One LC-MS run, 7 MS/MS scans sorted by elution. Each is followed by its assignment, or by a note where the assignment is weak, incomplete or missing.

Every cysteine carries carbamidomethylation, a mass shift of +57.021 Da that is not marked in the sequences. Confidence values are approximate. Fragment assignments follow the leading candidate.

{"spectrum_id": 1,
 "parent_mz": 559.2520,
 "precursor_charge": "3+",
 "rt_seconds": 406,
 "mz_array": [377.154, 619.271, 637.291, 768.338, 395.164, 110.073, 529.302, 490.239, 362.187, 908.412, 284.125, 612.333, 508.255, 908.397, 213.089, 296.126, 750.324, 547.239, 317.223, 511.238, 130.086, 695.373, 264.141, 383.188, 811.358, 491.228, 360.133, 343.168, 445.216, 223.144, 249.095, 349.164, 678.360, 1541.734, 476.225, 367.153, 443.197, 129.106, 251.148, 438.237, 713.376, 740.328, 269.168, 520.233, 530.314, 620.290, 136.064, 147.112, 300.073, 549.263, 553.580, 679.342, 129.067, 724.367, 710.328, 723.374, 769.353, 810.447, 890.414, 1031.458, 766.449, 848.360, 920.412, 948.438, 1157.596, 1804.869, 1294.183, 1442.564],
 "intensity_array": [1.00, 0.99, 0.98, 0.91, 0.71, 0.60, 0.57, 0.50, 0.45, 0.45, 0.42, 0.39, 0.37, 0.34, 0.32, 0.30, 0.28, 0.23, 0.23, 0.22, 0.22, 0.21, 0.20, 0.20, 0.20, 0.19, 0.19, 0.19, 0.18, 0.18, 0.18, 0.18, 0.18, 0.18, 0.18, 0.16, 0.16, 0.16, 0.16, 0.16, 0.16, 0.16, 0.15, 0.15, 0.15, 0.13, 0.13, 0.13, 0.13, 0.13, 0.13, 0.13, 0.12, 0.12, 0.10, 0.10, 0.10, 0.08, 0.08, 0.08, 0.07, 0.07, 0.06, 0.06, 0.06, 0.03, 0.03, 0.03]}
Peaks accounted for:
147.11  y1 +K
317.22  y3 +AV
529.30  y5 +PD
811.36  y7 +TT(ph)
908.41  y8 +P
520.23  y9^2 +M
395.16  b3 +EQH
508.26  b4 +L
637.29  b5 +E
768.34  b6 +M
130.09  y1-NH3
612.33  y6-H3PO4
713.38  y7-H3PO4
810.45  y8-H3PO4
890.41  y8-H2O
377.15  b3-H2O
490.24  b4-H2O
491.23  b4-NH3
619.27  b5-H2O
750.32  b6-H2O
848.36  b7-NH3
948.44  b8-H2O
553.58  prec-NH3^3
213.09  internal PD
251.15  internal HL
284.13  internal PDA
511.24  internal HLEM
110.07  imm(H)
First choice: EQHLEMPTT(ph)PDAVK
Confidence: 0.98
Observed mass: 1674.734 Da
Order not fixed by the main ion series: E1-H3, T8-T9, P10-D11, A12-V13

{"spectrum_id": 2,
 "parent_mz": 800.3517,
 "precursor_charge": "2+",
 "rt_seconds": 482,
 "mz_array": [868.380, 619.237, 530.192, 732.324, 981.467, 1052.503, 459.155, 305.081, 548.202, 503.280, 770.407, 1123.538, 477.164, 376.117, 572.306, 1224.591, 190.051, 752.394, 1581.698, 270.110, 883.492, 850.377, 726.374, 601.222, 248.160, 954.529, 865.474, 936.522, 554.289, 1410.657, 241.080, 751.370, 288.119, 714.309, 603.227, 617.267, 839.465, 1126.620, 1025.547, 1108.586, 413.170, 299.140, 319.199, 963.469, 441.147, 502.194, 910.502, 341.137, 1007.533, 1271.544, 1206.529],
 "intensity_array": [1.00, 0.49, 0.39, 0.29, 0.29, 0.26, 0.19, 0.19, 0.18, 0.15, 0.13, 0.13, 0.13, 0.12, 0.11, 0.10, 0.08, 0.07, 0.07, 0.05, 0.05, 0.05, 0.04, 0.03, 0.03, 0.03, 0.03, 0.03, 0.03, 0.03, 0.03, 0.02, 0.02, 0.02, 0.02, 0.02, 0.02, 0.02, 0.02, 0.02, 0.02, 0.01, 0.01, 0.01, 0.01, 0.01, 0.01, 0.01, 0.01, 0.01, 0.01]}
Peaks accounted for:
248.16  y2 +TK
319.20  y3 +A
503.28  y5 +PS
868.38  y8 +PTS(ph)
981.47  y9 +L
1052.50  y10 +A
1123.54  y11 +A
1224.59  y12 +T
1410.66  y14 +DA
190.05  b1 +(ac)-M(ox)
305.08  b2 +D
376.12  b3 +A
477.16  b4 +T
548.20  b5 +A
619.24  b6 +A
732.32  b7 +L
572.31  y6-H3PO4
770.41  y8-H3PO4
850.38  y8-H2O
883.49  y9-H3PO4
954.53  y10-H3PO4
1126.62  y12-H3PO4
241.08  b2-CH4SO
459.16  b4-H2O
530.19  b5-H2O
601.22  b6-H2O
714.31  b7-H2O
751.37  prec-H3PO4^2
270.11  internal DAT-H2O
288.12  internal DAT
First choice: (ac)-M(ox)DATAALPTS(ph)PSATK
Confidence: 0.98
Observed mass: 1598.689 Da
Order not fixed by the main ion series: P8-S10, P11-S12, T14-K15

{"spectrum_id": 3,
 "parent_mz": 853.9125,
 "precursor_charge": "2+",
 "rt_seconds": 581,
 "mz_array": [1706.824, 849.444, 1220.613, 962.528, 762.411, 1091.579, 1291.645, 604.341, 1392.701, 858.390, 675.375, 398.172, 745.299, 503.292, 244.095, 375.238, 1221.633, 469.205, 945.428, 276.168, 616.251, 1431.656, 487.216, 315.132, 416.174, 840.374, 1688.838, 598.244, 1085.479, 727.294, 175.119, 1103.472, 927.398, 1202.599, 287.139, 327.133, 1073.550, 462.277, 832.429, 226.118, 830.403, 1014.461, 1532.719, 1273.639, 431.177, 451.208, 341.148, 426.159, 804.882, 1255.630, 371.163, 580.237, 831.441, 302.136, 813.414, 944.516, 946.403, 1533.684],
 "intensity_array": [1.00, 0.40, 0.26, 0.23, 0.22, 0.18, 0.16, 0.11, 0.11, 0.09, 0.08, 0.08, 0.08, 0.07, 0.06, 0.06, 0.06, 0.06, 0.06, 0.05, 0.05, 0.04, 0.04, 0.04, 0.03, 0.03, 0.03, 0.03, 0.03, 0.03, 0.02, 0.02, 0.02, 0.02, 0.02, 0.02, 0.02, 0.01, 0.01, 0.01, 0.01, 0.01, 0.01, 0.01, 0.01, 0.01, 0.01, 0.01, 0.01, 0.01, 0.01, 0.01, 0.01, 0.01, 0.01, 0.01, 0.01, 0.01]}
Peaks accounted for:
175.12  y1 +R
276.17  y2 +T
375.24  y3 +V
503.29  y4 +Q
604.34  y5 +T
675.38  y6 +A
762.41  y7 +S
849.44  y8 +S
962.53  y9 +L
1091.58  y10 +E
1220.61  y11 +E
1291.65  y12 +A
1392.70  y13 +T
244.10  b3 +AGD
315.13  b4 +A
416.17  b5 +T
487.22  b6 +A
616.25  b7 +E
745.30  b8 +E
858.39  b9 +L
945.43  b10 +S
1103.47  b12 +SA
1431.66  b15 +TQV
1532.72  b16 +T
831.44  y8-H2O
832.43  y8-NH3
944.52  y9-H2O
1073.55  y10-H2O
1202.60  y11-H2O
1273.64  y12-H2O
398.17  b5-H2O
469.21  b6-H2O
598.24  b7-H2O
727.29  b8-H2O
840.37  b9-H2O
927.40  b10-H2O
1085.48  b12-H2O
1706.82  prec
302.14  internal TAE
431.18  internal TAEE
First choice: AGDATAEELSSATQVTR
Confidence: 0.99
Observed mass: 1705.810 Da
Order not fixed by the main ion series: A1-D3

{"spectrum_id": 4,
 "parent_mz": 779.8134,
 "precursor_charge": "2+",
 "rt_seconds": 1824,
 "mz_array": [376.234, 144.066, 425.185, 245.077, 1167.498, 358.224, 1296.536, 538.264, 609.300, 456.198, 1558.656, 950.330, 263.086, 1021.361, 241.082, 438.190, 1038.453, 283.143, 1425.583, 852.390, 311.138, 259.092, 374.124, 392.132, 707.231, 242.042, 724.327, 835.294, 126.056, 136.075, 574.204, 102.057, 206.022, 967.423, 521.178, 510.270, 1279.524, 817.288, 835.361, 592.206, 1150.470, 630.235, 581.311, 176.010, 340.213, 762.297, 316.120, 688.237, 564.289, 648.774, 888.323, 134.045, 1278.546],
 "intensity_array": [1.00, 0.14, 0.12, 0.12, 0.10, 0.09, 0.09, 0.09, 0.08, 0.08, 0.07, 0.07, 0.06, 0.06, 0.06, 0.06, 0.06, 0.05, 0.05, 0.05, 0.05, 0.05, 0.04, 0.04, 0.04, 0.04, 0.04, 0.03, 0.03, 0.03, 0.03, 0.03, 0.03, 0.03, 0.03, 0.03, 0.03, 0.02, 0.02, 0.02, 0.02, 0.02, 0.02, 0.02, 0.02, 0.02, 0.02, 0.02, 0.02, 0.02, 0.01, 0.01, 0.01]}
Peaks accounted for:
134.05  y1 +D
263.09  y2 +E
392.13  y3 +E
521.18  y4 +E
592.21  y5 +A
707.23  y6 +D
835.29  y7 +Q
950.33  y8 +D
1021.36  y9 +A
311.14  b2 +YF
425.19  b3 +N
538.26  b4 +I
609.30  b5 +A
724.33  b6 +D
852.39  b7 +Q
967.42  b8 +D
1038.45  b9 +A
1167.50  b10 +E
1296.54  b11 +E
1425.58  b12 +E
245.08  y2-H2O
374.12  y3-H2O
574.20  y5-H2O
817.29  y7-H2O
835.36  b7-NH3
1150.47  b10-NH3
1278.55  b11-H2O
1279.52  b11-NH3
283.14  a2
510.27  a4
581.31  a5
241.08  internal EE-H2O
259.09  internal EE
136.08  imm(Y)
First choice: YFNIADQDAEEED
Confidence: 0.99
Observed mass: 1557.612 Da
Order not fixed by the main ion series: Y1-F2

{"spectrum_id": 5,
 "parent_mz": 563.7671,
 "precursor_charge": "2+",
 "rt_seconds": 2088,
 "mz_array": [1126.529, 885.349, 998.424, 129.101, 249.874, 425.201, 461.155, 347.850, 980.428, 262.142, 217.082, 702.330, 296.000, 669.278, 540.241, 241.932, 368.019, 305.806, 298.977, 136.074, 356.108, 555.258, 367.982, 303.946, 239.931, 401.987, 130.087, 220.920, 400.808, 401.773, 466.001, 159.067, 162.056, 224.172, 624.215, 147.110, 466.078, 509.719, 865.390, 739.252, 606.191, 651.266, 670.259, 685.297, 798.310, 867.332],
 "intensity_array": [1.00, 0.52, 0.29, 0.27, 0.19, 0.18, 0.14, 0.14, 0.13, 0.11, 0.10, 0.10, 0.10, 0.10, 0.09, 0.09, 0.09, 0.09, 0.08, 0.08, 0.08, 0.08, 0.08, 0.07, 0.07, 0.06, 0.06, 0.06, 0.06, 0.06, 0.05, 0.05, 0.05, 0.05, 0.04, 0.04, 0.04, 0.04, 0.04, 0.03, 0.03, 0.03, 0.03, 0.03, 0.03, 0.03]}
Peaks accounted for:
262.14  y2 +DK
425.20  y3 +Y
540.24  y4 +D
669.28  y5 +E
798.31  y6 +E
885.35  y7 +S
998.42  y8 +I
702.33  b6
865.39  b7 +Y
980.43  b8 +D
129.10  y1-H2O
130.09  y1-NH3
651.27  y5-H2O
867.33  y7-H2O
224.17  b2-H2O
685.30  b6-NH3
555.26  prec-NH3^2
1126.53  prec
461.16  internal SEED
136.07  imm(Y)
First choice: KISEEDYDK
Confidence: 0.99
Observed mass: 1125.520 Da
Order not fixed by the main ion series: none

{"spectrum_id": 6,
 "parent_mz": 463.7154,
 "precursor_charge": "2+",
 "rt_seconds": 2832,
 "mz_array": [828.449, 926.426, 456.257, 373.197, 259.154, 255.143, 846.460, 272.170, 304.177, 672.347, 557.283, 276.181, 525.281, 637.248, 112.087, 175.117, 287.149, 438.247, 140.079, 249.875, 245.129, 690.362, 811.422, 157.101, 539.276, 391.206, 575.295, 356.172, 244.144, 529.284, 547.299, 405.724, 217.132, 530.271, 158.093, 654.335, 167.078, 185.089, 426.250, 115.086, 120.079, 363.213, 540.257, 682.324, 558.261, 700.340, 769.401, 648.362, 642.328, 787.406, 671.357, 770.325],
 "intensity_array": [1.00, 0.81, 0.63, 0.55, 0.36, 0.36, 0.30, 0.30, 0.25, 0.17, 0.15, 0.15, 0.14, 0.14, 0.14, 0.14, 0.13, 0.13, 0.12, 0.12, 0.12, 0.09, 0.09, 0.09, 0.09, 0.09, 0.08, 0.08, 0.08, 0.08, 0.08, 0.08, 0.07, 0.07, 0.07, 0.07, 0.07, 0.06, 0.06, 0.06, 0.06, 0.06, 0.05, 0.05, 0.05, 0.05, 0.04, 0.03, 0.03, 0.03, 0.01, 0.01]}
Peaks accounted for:
175.12  y1 +R
272.17  y2 +P
456.26  y4 +PS
770.33  y6 +FS(ph)
304.18  b2 +RF
158.09  y1-NH3
255.14  y2-NH3
438.25  y4-H2O
525.28  y5-H3PO4
672.35  y6-H3PO4
287.15  b2-NH3
373.20  b3-H3PO4
557.28  b5-H3PO4
637.25  b5-H2O
654.34  b6-H3PO4
276.18  a2
926.43  prec
112.09  imm(R-NH3)
120.08  imm(F)
First choice: RFS(ph)PSPR
Confidence: 0.95
Observed mass: 925.416 Da
Order not fixed by the main ion series: P4-S5

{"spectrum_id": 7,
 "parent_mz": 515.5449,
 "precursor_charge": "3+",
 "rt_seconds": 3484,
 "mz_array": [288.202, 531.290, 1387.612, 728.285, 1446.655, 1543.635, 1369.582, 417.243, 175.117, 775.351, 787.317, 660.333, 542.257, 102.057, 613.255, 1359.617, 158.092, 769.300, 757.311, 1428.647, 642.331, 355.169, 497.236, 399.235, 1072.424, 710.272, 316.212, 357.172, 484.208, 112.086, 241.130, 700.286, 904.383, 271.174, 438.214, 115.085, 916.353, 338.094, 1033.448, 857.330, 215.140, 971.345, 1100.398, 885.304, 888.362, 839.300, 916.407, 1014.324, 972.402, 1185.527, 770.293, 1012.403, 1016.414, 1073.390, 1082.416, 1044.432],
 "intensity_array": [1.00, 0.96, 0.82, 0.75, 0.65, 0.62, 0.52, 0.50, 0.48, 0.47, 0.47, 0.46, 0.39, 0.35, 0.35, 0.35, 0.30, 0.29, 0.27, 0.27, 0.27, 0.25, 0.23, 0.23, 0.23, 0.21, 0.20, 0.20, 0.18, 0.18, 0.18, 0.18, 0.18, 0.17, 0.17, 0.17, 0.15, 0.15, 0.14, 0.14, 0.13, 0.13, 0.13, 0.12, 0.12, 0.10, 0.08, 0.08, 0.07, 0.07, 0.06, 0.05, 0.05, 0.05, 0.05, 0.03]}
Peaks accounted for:
175.12  y1 +R
288.20  y2 +L
417.24  y3 +E
531.29  y4 +N
660.33  y5 +E
775.35  y6 +D
904.38  y7 +E
1033.45  y8 +E
885.30  b7
1014.32  b8 +E
158.09  y1-NH3
271.17  y2-NH3
399.24  y3-H2O
642.33  y5-H2O
1016.41  y8-NH3
1359.62  y11-H2O
787.32  b7-H3PO4
916.35  b8-H3PO4
112.09  imm(R-NH3)
First choice: S(ph)STREEDENELR
Confidence: 0.70
Also possible: SS(ph)TREEDENELR, 0.20; SST(ph)REEDENELR, 0.05
Localization is not certain.
Observed mass: 1543.613 Da

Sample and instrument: The sample was digested using trypsin. The experiment used TripleTOF 5600 as its mass spectrometer.